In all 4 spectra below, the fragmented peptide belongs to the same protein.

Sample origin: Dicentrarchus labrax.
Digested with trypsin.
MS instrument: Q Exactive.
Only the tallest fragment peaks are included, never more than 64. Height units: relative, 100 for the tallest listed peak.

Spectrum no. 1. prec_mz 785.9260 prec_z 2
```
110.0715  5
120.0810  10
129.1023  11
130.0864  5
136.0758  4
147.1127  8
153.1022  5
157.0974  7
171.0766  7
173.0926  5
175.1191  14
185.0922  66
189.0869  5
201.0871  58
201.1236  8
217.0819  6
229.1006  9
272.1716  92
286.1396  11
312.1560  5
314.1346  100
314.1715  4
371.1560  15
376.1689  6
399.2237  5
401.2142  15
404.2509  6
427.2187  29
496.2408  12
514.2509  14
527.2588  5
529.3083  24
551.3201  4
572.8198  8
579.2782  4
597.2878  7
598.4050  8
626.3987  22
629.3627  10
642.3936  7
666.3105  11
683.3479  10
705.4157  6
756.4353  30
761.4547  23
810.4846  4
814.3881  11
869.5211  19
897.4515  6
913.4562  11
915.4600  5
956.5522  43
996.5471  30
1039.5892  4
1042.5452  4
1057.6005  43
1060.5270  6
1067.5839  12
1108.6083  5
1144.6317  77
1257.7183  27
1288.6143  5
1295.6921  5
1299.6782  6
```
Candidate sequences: {"[+42.0106]-AAELSTSINIKEPR": "confident"}
Peak assignments:
```
110.0715  5 <?>
120.0810  10 <?>
129.1023  11 <?>
130.0864  5 <?>
136.0758  4 <?>
147.1127  8 <?>
153.1022  5 <?>
157.0974  7 <a2>
171.0766  7 <internal ST-H2O>
173.0926  5 <internal AE-CO>
175.1191  14 <y1>
185.0922  66 <b2>
189.0869  5 <internal ST>
201.0871  58 <internal AE>
201.1236  8 <internal LS>
217.0819  6 <?>
229.1006  9 <?>
272.1716  92 <y2>
286.1396  11 <a3>
312.1560  5 <?>
314.1346  100 <b3>
314.1715  4 <internal AEL>
371.1560  15 <?>
376.1689  6 <?>
399.2237  5 <a4>
401.2142  15 <y3>
404.2509  6 <?>
427.2187  29 <b4>
496.2408  12 <b5-H2O>
514.2509  14 <b5>
527.2588  5 <?>
529.3083  24 <y4>
551.3201  4 <?>
572.8198  8 <y10 2+>
579.2782  4 <?>
597.2878  7 <b6-H2O>
598.4050  8 <?>
626.3987  22 <?>
629.3627  10 <y11 2+>
642.3936  7 <y5>
666.3105  11 <?>
683.3479  10 <?>
705.4157  6 <?>
756.4353  30 <y6>
761.4547  23 <?>
810.4846  4 <?>
814.3881  11 <?>
869.5211  19 <y7>
897.4515  6 <?>
913.4562  11 <?>
915.4600  5 <?>
956.5522  43 <y8>
996.5471  30 <?>
1039.5892  4 <y9-H2O>
1042.5452  4 <b10>
1057.6005  43 <y9>
1060.5270  6 <?>
1067.5839  12 <?>
1108.6083  5 <?>
1144.6317  77 <y10>
1257.7183  27 <y11>
1288.6143  5 <?>
1295.6921  5 <?>
1299.6782  6 <b12>
```
Further peaks fit a co-eluting peptide: RVVISAPSADAPMFVMGVNHEK/3 at m/z 785.74, with y1 147.11, y4 527.26, b6 626.40, y6 683.35, b8 810.48, y7 814.39, y8 913.46, b10 996.55, y9 1060.53, b11 1067.58, y11 1288.61

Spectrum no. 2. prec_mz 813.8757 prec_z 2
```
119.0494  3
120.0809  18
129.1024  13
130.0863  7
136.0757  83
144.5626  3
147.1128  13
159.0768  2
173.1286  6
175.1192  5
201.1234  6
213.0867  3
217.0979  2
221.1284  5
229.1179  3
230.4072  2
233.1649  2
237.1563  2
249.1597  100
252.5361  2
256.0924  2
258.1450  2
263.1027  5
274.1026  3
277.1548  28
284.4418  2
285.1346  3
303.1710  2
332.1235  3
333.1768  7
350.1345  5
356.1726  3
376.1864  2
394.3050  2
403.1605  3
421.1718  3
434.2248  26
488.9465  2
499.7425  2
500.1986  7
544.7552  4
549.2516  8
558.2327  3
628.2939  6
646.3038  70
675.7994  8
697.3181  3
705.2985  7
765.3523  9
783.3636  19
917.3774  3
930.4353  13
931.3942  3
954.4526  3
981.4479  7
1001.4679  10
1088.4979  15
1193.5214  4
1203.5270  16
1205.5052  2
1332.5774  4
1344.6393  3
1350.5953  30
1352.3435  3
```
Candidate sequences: {"YIFDSAFHPDTGEK": "confident"}
Peak assignments:
```
119.0494  3 <?>
120.0809  18 <imm F>
129.1024  13 <y1-H2O>
130.0863  7 <y1-NH3>
136.0757  83 <imm Y>
144.5626  3 <?>
147.1128  13 <y1>
159.0768  2 <internal SA>
173.1286  6 <?>
175.1192  5 <?>
201.1234  6 <?>
213.0867  3 <internal PD>
217.0979  2 <?>
221.1284  5 <?>
229.1179  3 <?>
230.4072  2 <?>
233.1649  2 <?>
237.1563  2 <?>
249.1597  100 <a2>
252.5361  2 <?>
256.0924  2 <internal DSA-H2O>
258.1450  2 <y2-H2O>
263.1027  5 <internal FD>
274.1026  3 <internal DSA>
277.1548  28 <b2>
284.4418  2 <?>
285.1346  3 <internal FH>
303.1710  2 <?>
332.1235  3 <internal FDS-H2O>
333.1768  7 <y3>
350.1345  5 <internal FDS>
356.1726  3 <internal AFH>
376.1864  2 <internal IFD>
394.3050  2 <?>
403.1605  3 <?>
421.1718  3 <internal FDSA>
434.2248  26 <y4>
488.9465  2 <?>
499.7425  2 <?>
500.1986  7 <internal PDTGE>
544.7552  4 <y10 2+>
549.2516  8 <y5>
558.2327  3 <?>
628.2939  6 <y6-H2O>
646.3038  70 <y6>
675.7994  8 <y12 2+>
697.3181  3 <b6>
705.2985  7 <?>
765.3523  9 <y7-H2O>
783.3636  19 <y7>
917.3774  3 <?>
930.4353  13 <y8>
931.3942  3 <?>
954.4526  3 <?>
981.4479  7 <b8>
1001.4679  10 <y9>
1088.4979  15 <y10>
1193.5214  4 <b10>
1203.5270  16 <y11>
1205.5052  2 <?>
1332.5774  4 <y12-H2O>
1344.6393  3 <?>
1350.5953  30 <y12>
1352.3435  3 <?>
```

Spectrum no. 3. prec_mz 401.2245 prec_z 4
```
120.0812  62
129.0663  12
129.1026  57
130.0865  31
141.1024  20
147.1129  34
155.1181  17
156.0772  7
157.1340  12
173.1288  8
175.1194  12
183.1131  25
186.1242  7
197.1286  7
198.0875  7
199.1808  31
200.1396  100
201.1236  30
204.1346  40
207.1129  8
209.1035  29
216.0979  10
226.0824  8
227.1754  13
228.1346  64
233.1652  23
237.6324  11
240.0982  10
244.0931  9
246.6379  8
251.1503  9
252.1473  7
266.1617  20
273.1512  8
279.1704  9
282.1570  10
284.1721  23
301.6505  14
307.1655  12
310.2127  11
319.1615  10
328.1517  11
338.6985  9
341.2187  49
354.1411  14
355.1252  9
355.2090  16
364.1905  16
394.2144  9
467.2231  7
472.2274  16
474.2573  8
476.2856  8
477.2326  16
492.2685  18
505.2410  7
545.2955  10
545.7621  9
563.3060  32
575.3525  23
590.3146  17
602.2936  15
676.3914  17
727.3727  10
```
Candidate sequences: {"NILLTNEQLAHAHK": "confident"}
Peak assignments:
```
120.0812  62 <?>
129.0663  12 <?>
129.1026  57 <y1-H2O>
130.0865  31 <y1-NH3>
141.1024  20 <?>
147.1129  34 <y1>
155.1181  17 <?>
156.0772  7 <?>
157.1340  12 <?>
173.1288  8 <?>
175.1194  12 <?>
183.1131  25 <?>
186.1242  7 <?>
197.1286  7 <?>
198.0875  7 <?>
199.1808  31 <?>
200.1396  100 <a2>
201.1236  30 <?>
204.1346  40 <?>
207.1129  8 <?>
209.1035  29 <?>
216.0979  10 <?>
226.0824  8 <?>
227.1754  13 <?>
228.1346  64 <b2>
233.1652  23 <?>
237.6324  11 <?>
240.0982  10 <?>
244.0931  9 <?>
246.6379  8 <y4 2+>
251.1503  9 <?>
252.1473  7 <?>
266.1617  20 <y2-H2O>
273.1512  8 <?>
279.1704  9 <?>
282.1570  10 <y5 2+>
284.1721  23 <y2>
301.6505  14 <?>
307.1655  12 <?>
310.2127  11 <?>
319.1615  10 <?>
328.1517  11 <?>
338.6985  9 <y6 2+>
341.2187  49 <b3>
354.1411  14 <?>
355.1252  9 <?>
355.2090  16 <y3>
364.1905  16 <?>
394.2144  9 <y7-NH3 2+>
467.2231  7 <?>
472.2274  16 <?>
474.2573  8 <y4-H2O>
476.2856  8 <?>
477.2326  16 <?>
492.2685  18 <y4>
505.2410  7 <?>
545.2955  10 <?>
545.7621  9 <?>
563.3060  32 <y5>
575.3525  23 <?>
590.3146  17 <?>
602.2936  15 <?>
676.3914  17 <y6>
727.3727  10 <?>
```
Further peaks fit a co-eluting peptide: LFSEHLSADGK/3 at m/z 401.87, with y2 204.13, y3 319.16, b4 477.23, y6 590.31, y7 727.37

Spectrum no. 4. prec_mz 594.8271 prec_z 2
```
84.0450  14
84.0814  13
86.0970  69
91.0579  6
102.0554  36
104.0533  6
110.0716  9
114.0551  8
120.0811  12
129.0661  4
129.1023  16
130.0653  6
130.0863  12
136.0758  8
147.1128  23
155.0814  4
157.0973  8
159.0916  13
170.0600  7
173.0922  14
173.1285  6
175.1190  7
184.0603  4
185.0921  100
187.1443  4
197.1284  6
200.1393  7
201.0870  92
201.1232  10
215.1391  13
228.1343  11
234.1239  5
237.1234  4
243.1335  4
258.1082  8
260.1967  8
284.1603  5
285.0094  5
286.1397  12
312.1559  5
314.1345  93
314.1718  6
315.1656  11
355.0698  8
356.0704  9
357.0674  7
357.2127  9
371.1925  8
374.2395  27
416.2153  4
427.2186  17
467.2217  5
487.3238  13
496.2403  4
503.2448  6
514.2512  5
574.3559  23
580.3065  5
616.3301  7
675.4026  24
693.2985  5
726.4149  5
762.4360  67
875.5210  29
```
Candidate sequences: {"[+42.0106]-AAELSTSINIK": "confident"}
Peak assignments:
```
84.0450  14 <imm E-H2O>
84.0814  13 <imm K-NH3>
86.0970  69 <imm L/I>
91.0579  6 <?>
102.0554  36 <imm E>
104.0533  6 <?>
110.0716  9 <?>
114.0551  8 <b1>
120.0811  12 <?>
129.0661  4 <?>
129.1023  16 <y1-H2O>
130.0653  6 <?>
130.0863  12 <y1-NH3>
136.0758  8 <?>
147.1128  23 <y1>
155.0814  4 <?>
157.0973  8 <a2>
159.0916  13 <?>
170.0600  7 <?>
173.0922  14 <internal AE-CO>
173.1285  6 <internal LS-CO>
175.1190  7 <?>
184.0603  4 <?>
185.0921  100 <b2>
187.1443  4 <?>
197.1284  6 <?>
200.1393  7 <internal IN-CO>
201.0870  92 <internal AE>
201.1232  10 <internal LS>
215.1391  13 <internal EL-CO>
228.1343  11 <internal IN>
234.1239  5 <?>
237.1234  4 <?>
243.1335  4 <internal EL>
258.1082  8 <?>
260.1967  8 <y2>
284.1603  5 <?>
285.0094  5 <?>
286.1397  12 <a3>
312.1559  5 <?>
314.1345  93 <b3>
314.1718  6 <internal AEL>
315.1656  11 <internal SIN>
355.0698  8 <?>
356.0704  9 <?>
357.0674  7 <?>
357.2127  9 <y3-NH3>
371.1925  8 <?>
374.2395  27 <y3>
416.2153  4 <internal TSIN>
427.2186  17 <b4>
467.2217  5 <?>
487.3238  13 <y4>
496.2403  4 <b5-H2O>
503.2448  6 <?>
514.2512  5 <b5>
574.3559  23 <y5>
580.3065  5 <?>
616.3301  7 <?>
675.4026  24 <y6>
693.2985  5 <?>
726.4149  5 <?>
762.4360  67 <y7>
875.5210  29 <y8>
```

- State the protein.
  Sidoreflexin (sfxn1, A0A8C4H7X4).

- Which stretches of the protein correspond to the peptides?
  AAELSTSINIK (37-47), AAELSTSINIKEPR (37-50), NILLTNEQLAHAHK (71-84), YIFDSAFHPDTGEK (108-121).

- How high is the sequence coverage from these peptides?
  The covered part amounts to 42 of 357 residues (12%).